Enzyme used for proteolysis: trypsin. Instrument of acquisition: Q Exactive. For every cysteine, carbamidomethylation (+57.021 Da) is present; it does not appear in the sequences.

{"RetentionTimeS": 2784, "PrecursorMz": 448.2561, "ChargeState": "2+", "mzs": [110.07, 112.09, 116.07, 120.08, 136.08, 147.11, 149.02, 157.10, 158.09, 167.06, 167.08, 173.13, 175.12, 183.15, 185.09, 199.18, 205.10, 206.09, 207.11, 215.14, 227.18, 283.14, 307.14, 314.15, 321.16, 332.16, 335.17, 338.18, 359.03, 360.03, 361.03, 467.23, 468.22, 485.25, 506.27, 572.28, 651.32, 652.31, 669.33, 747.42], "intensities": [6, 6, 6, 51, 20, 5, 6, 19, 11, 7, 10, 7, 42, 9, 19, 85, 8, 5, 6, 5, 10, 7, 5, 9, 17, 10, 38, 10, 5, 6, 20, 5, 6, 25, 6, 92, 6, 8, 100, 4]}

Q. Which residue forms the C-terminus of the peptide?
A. R, arginine.

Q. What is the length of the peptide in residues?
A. Residues: 7.

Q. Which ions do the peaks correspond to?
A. {"y5": 669.33, "y4": 572.28, "a2": 199.18, "imm. F": 120.08, "y1": 175.12, "y5 2+": 335.17, "y3": 485.25, "imm. Y": 136.08, "internal PS-CO": 157.10, "internal PS": 185.09, "y2-NH3": 321.16, "y1-NH3": 158.09, "b2": 227.18, "internal PSF": 332.16, "y2": 338.18, "internal PS-H2O": 167.08, "internal PSF-H2O": 314.15, "y5-NH3": 652.31, "y3-NH3": 468.22, "y5-H2O": 651.32, "imm. R-NH3": 112.09}

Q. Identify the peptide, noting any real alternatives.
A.
- LLPSFYR: 99%

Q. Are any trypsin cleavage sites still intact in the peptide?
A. The peptide contains none.

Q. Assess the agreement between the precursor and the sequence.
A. The m/z should be 448.2554 in theory, so the error is +1.5 ppm.

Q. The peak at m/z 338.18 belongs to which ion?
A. Peak at m/z 338.18, assigned y2: the last 2 residues (YR), charge 1+.

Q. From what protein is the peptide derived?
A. Permease (Synpcc7942_0518, Q31QW9), residues 195 to 201.